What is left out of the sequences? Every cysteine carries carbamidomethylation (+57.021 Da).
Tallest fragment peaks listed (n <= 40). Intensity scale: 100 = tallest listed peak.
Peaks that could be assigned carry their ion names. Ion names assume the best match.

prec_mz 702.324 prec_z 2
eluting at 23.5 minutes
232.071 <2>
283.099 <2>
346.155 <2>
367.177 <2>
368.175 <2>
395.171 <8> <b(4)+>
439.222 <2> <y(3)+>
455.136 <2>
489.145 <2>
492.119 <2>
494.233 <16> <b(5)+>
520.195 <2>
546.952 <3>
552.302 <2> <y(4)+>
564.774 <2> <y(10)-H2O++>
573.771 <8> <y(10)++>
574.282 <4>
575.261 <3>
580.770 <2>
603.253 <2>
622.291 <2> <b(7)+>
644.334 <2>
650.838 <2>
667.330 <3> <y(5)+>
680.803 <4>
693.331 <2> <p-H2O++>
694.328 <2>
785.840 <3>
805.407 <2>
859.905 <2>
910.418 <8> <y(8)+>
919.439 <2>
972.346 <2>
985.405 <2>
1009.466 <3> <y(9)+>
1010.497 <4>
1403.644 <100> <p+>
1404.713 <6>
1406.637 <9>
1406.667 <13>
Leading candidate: GAEHVGADDLYEK (confidence 0.99)
Mods: none
Elemental formula: C60H90N16O23
Theoretical neutral mass: 1402.6365 Da
Backbone bonds with an ion: 7 of 12
Protein match: Large ribosomal subunit protein uL1 (rplA, B8H0P3)
Location: 89-101
Protein's organism: Caulobacter vibrioides
Neutral mass: 1402.633 Da
Specificity: one end was not made by the enzyme

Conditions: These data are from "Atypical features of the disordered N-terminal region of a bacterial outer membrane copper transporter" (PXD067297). The sample under study is from Caulobacter vibrioides NA1000. Sample conditions: strain: NA1000; medium: PYE. Proteolysis: trypsin. The data come from timsTOF Pro.